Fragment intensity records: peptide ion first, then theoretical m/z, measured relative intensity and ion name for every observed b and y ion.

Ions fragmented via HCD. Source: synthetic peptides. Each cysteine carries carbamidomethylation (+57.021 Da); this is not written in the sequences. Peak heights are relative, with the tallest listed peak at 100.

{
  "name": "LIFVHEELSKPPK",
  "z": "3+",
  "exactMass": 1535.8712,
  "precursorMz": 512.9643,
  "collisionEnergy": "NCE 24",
  "ms2": {"227.175": [12, "b2"], "341.218": [4, "y3"], "374.244": [1, "b3"], "532.790": [9, "y9++"], "556.345": [2, "y5"], "582.325": [6, "y10++"], "647.364": [3, "b11++"], "655.859": [100, "y11++"], "712.401": [15, "y12++"], "927.515": [2, "y8"]}
}

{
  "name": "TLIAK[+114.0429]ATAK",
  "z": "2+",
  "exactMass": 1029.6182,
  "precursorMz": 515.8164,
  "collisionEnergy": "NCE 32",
  "ms2": {"147.113": [3, "y1"], "215.139": [55, "b2"], "218.150": [3, "y2"], "319.198": [6, "y3"], "328.223": [6, "b3"], "352.208": [2, "y6++"], "390.235": [12, "y4"], "408.751": [16, "y7++"], "465.293": [1, "y8++"], "632.373": [24, "y5"], "703.410": [79, "y6"], "816.494": [100, "y7"], "929.578": [3, "y8"]}
}

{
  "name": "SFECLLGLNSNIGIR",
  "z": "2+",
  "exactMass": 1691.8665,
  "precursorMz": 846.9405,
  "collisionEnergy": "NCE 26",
  "ms2": {"175.119": [5, "y1"], "235.108": [8, "b2"], "288.203": [1, "y2"], "345.224": [15, "y3"], "364.150": [8, "b3"], "458.309": [4, "y4"], "524.181": [9, "b4"], "572.352": [4, "y5"], "637.265": [16, "b5"], "659.383": [11, "y6"], "665.369": [3, "y12++"], "729.890": [2, "y13++"], "750.349": [8, "b6"], "773.426": [35, "y7"], "807.371": [5, "b7"], "886.510": [16, "y8"], "920.455": [4, "b8"], "943.532": [100, "y9"], "1056.616": [44, "y10"], "1169.700": [11, "y11"], "1329.731": [8, "y12"], "1348.657": [2, "b12"], "1458.773": [2, "y13"]}
}

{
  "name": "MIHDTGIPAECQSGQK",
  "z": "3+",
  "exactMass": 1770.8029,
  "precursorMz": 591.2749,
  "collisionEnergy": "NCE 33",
  "ms2": {"147.113": [13, "y1"], "275.171": [2, "y2"], "332.193": [7, "y3"], "382.191": [13, "b3"], "419.225": [20, "y4"], "433.215": [3, "b8++"], "497.218": [9, "b4"], "502.727": [100, "y9++"], "547.283": [10, "y5"], "598.265": [6, "b5"], "655.287": [61, "b6"], "707.314": [28, "y6"], "768.371": [51, "b7"], "836.357": [38, "y7"], "907.394": [36, "y8"], "936.461": [4, "b9"], "1004.447": [26, "y9"], "1065.503": [2, "b10"]}
}

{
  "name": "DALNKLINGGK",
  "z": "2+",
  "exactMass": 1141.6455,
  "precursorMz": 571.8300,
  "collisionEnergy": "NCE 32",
  "ms2": {"147.113": [24, "y1"], "187.071": [82, "b2"], "204.134": [21, "y2"], "261.156": [45, "y3"], "300.155": [39, "b3"], "365.235": [7, "y7++"], "375.199": [75, "y4"], "414.198": [13, "b4"], "422.256": [43, "y8++"], "478.798": [67, "y9++"], "488.283": [68, "y5"], "514.317": [52, "y10++"], "542.293": [9, "b5"], "601.367": [100, "y6"], "655.377": [24, "b6"], "729.462": [56, "y7"], "768.461": [11, "b7"], "843.505": [81, "y8"], "882.504": [3, "b8"], "956.589": [18, "y9"], "996.547": [2, "b10"]}
}

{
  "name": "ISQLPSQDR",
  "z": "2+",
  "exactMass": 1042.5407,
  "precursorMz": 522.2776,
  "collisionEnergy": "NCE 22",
  "ms2": {"175.119": [1, "y1"], "201.123": [7, "b2"], "290.146": [1, "y2"], "301.648": [5, "y5++"], "329.182": [35, "b3"], "422.220": [21, "y7++"], "442.266": [30, "b4"], "465.736": [11, "y8++"], "505.237": [3, "y4"], "602.289": [100, "y5"], "715.373": [17, "y6"], "843.432": [7, "y7"], "930.464": [6, "y8"]}
}

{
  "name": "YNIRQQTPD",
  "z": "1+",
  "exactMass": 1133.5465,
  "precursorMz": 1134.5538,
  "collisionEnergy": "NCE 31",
  "ms2": {"231.098": [20, "y2"], "278.114": [44, "b2"], "391.198": [17, "b3"], "547.299": [100, "b4"], "675.357": [34, "b5"], "803.416": [28, "b6"], "904.464": [45, "b7"]}
}

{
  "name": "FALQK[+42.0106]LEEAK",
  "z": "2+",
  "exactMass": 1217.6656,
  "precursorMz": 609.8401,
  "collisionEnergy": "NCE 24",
  "ms2": {"147.113": [11, "y1"], "218.150": [18, "y2"], "219.113": [51, "b2"], "332.197": [16, "b3"], "347.193": [16, "y3"], "444.245": [13, "y7++"], "460.255": [10, "b4"], "476.235": [21, "y4"], "500.787": [100, "y8++"], "536.306": [10, "y9++"], "589.319": [29, "y5"], "630.361": [12, "b5"], "743.445": [7, "b6"], "759.425": [49, "y6"], "872.488": [7, "b7"], "887.483": [49, "y7"], "1000.567": [49, "y8"], "1071.604": [12, "y9"], "1072.567": [7, "b9"]}
}

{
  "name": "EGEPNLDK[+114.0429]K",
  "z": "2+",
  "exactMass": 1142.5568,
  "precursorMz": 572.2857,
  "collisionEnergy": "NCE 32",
  "ms2": {"147.113": [6, "y1"], "187.071": [16, "b2"], "316.114": [10, "b3"], "389.251": [36, "y2"], "414.732": [100, "y6++"], "504.278": [25, "y3"], "617.362": [22, "y4"], "731.405": [23, "y5"], "828.457": [98, "y6"], "957.500": [2, "y7"], "1014.521": [2, "y8"]}
}

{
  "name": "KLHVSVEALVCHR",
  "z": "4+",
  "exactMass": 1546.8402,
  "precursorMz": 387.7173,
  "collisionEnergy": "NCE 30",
  "ms2": {"156.593": [2, "y2++"], "175.119": [56, "y1"], "190.126": [2, "b3++"], "236.608": [14, "y3++"], "239.660": [2, "b4++"], "242.186": [10, "b2"], "283.176": [7, "b5++"], "286.142": [14, "y4++"], "312.178": [27, "y2"], "332.711": [3, "b6++"], "342.684": [12, "y5++"], "378.203": [19, "y6++"], "379.245": [20, "b3"], "397.232": [12, "b7++"], "432.751": [26, "b8++"], "442.724": [13, "y7++"], "472.209": [100, "y3"], "473.922": [6, "y12+++"], "489.293": [5, "b9++"], "492.258": [13, "y8++"], "535.774": [9, "y9++"], "571.277": [51, "y4"], "684.361": [16, "y5"], "755.398": [15, "y6"], "793.457": [5, "b7"], "864.494": [12, "b8"], "884.441": [10, "y7"]}
}

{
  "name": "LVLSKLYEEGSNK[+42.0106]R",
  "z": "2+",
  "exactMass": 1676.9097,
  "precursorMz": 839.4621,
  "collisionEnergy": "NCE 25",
  "ms2": {"175.119": [9, "y1"], "213.160": [32, "b2"], "326.244": [10, "b3"], "413.276": [7, "b4"], "541.371": [20, "b5"], "603.321": [38, "y5"], "633.328": [26, "y10++"], "654.455": [39, "b6"], "676.844": [40, "y11++"], "732.363": [34, "y6"], "733.386": [92, "y12++"], "817.518": [21, "b7"], "861.406": [41, "y7"], "946.561": [19, "b8"], "1024.469": [100, "y8"], "1075.603": [20, "b9"], "1137.553": [86, "y9"], "1265.648": [12, "y10"], "1352.680": [25, "y11"], "1465.765": [9, "y12"]}
}